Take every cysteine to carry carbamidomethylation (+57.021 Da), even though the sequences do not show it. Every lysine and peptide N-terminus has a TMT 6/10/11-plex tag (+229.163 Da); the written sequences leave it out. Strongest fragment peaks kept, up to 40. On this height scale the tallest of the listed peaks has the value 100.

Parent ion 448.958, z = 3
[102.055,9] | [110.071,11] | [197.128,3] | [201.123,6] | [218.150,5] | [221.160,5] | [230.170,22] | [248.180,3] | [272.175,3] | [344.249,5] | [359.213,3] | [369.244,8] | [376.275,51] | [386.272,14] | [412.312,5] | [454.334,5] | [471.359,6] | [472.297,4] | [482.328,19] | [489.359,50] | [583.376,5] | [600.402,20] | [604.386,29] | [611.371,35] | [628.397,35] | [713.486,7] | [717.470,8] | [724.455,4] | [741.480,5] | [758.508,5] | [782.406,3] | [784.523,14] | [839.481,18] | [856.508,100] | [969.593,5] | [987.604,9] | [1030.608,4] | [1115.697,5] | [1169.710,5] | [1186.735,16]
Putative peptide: RIEIDIK (confidence 0.60); else RLEIDIK (confidence 0.40)
Neutral mass: 1343.852 Da
Ions assigned (top candidate): 102.06 imm. E; 230.17 tag ion; 376.28 y_1; 386.27 b_1; 471.36 a_2; 482.33 b_2-NH3; 489.36 y_2; 600.40 a_3; 604.39 y_3; 611.37 b_3-NH3; 628.40 b_3; 713.49 a_4; 717.47 y_4; 724.46 b_4-NH3; 741.48 b_4; 839.48 b_5-NH3; 856.51 b_5; 969.59 b_6

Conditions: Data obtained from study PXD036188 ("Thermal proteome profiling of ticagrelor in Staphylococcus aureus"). Taxon: Staphylococcus aureus. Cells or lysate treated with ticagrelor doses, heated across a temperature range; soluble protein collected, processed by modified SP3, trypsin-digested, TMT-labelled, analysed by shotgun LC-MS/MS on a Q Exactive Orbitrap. Sample details: tmt mix: ticagrelor doses and temperatures (2D thermal proteome profiling). Proteins were subjected to digestion with trypsin. Tandem mass spectra were obtained on Q Exactive.